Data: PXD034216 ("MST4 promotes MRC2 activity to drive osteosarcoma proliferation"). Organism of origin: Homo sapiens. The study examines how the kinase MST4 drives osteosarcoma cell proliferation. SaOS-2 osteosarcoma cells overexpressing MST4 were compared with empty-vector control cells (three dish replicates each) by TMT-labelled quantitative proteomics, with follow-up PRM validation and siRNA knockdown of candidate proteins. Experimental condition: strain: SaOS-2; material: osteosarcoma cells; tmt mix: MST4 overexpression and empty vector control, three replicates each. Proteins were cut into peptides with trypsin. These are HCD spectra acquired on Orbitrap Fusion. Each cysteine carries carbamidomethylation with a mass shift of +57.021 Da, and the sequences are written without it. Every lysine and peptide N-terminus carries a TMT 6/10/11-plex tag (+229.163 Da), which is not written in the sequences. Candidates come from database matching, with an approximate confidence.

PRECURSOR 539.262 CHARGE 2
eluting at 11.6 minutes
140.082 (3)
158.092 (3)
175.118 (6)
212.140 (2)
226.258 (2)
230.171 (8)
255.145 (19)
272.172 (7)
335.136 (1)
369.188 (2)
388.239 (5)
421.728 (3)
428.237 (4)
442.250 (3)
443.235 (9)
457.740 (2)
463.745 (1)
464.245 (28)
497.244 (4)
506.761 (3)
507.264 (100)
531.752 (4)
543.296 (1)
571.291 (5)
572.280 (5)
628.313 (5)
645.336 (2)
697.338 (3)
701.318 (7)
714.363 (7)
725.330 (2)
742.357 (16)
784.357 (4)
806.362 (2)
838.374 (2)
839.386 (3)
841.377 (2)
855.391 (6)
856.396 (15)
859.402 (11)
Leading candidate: M[+15.9949]EEGNPR, almost certain, 99%
Theoretical neutral mass: 1076.5123 Da; Precursor neutral mass: 1076.509 Da; Stretches of unproven order: G4-N5
Assigned peaks: {"158.092": "y1-17", "175.118": "y1", "230.171": "whole tag", "255.145": "y2-17", "272.172": "y2", "369.188": "y3-17", "442.250": "b2-64", "443.235": "y4", "507.264": "precursor-64(2+)", "571.291": "b3-64", "572.280": "y5", "628.313": "b4-64", "701.318": "y6", "742.357": "b5-64", "806.362": "b5"}